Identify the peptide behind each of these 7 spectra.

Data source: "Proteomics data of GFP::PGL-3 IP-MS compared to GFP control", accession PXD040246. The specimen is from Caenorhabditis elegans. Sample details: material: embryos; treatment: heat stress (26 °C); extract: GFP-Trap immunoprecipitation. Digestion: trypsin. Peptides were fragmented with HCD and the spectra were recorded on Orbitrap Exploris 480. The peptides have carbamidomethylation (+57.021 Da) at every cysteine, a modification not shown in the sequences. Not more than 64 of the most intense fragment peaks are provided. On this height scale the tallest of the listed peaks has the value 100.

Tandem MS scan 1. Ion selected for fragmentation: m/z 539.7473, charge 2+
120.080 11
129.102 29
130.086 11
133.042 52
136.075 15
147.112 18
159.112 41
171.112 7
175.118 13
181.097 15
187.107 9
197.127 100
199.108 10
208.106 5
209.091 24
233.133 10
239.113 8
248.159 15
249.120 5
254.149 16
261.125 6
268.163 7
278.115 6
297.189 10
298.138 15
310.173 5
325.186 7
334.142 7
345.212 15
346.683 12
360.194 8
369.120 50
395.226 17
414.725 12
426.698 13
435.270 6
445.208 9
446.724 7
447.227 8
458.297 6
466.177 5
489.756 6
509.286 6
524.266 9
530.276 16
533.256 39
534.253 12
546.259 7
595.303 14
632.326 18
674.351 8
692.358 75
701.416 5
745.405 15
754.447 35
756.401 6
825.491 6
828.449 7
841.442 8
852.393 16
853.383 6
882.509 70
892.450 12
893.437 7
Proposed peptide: EPCPAEFTK
Confidence: 99%
Peak labels: 120.080 Imm-F, 129.102 y1-H2O, 130.086 y1-NH3, 133.042 Imm-C(cam), 147.112 y1, 199.108 a2, 209.091 b2-H2O, 248.159 y2, 298.138 int PAE, 346.683 y6++, 369.120 b3-H2O, 395.226 y3, 426.698 y7++, 445.208 int PAEF, 466.177 b4-H2O, 524.266 y4, 595.303 y5, 674.351 y6-H2O, 692.358 y6, 852.393 y7

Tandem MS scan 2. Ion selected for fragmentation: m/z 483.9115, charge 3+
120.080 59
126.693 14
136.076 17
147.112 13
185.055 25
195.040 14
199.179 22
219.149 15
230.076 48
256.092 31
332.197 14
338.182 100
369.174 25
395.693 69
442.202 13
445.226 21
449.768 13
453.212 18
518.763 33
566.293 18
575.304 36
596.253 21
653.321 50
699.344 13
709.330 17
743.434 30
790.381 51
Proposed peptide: DNALFVHSLDYR
Confidence: 90%
Peak labels: 120.080 Imm-F, 136.076 Imm-Y, 230.076 b2, 332.197 int ALF, 338.182 y2, 395.693 y6++, 445.226 y7++, 453.212 y3, 518.763 y8++, 566.293 y4, 575.304 y9++, 653.321 y5, 790.381 y6

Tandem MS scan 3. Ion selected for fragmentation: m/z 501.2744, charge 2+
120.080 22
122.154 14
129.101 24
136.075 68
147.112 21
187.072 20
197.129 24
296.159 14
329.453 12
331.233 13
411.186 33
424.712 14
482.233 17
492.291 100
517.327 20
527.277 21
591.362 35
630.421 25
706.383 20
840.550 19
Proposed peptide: [-17.0265]-QLADVGFLR
Confidence: 90%
Peak labels: 120.080 Imm-F, 187.072 int AD, 197.129 a2, 296.159 b3, 411.186 b4, 492.291 y4, 591.362 y5, 706.383 y6

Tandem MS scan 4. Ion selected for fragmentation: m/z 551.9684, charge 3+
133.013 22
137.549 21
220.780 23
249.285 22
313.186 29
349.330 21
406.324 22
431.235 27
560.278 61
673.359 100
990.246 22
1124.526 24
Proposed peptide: ALQINIDNVLEQQR
Confidence: 90%
Peak labels: 313.186 b3, 431.235 y3, 560.278 y4, 673.359 y5

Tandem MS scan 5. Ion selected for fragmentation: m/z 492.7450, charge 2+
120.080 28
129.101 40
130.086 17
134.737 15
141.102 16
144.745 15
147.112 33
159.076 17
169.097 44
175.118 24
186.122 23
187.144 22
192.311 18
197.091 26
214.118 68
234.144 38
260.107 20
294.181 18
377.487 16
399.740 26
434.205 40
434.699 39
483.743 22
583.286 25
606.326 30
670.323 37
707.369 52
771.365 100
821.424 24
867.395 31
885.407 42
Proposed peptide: VNTSAM[+15.9949]AFK
Confidence: 99%
Peak labels: 120.080 Imm-F, 129.101 y1-H2O, 130.086 y1-NH3, 147.112 y1, 159.076 int SA, 186.122 a2, 197.091 b2-NH3, 214.118 b2, 294.181 y2, 434.205 y8-H2O++, 434.699 y8-NH3++, 483.743 parent-H2O++, 583.286 y5, 670.323 y6, 707.369 y7-CH4SO, 771.365 y7, 867.395 y8-H2O, 885.407 y8

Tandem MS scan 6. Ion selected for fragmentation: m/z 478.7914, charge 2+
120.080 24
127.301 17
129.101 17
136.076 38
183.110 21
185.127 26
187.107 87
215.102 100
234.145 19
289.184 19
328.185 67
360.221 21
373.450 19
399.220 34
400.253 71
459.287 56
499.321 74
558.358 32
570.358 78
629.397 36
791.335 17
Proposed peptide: VDIAVAGLAK
Confidence: 90%
Peak labels: 129.101 y1-H2O, 185.127 int IA, 187.107 a2, 215.102 b2, 328.185 b3, 399.220 b4, 459.287 y5, 558.358 y6, 629.397 y7

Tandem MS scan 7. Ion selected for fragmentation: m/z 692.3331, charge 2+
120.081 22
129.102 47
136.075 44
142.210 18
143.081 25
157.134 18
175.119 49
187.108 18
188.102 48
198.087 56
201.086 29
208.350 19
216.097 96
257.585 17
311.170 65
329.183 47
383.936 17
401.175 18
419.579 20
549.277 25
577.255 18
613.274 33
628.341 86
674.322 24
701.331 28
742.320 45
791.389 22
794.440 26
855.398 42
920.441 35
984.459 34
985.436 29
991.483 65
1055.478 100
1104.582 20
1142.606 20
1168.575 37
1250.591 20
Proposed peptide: NTIAELEYQM[+15.9949]R
Confidence: 99%
Peak labels: 136.075 Imm-Y, 175.119 y1, 188.102 a2, 198.087 b2-H2O, 201.086 int AE, 216.097 b2, 311.170 b3-H2O, 329.183 b3, 549.277 y4-CH4SO, 613.274 y4, 742.320 y5, 855.398 y6, 984.459 y7, 991.483 y8-CH4SO, 1055.478 y8, 1168.575 y9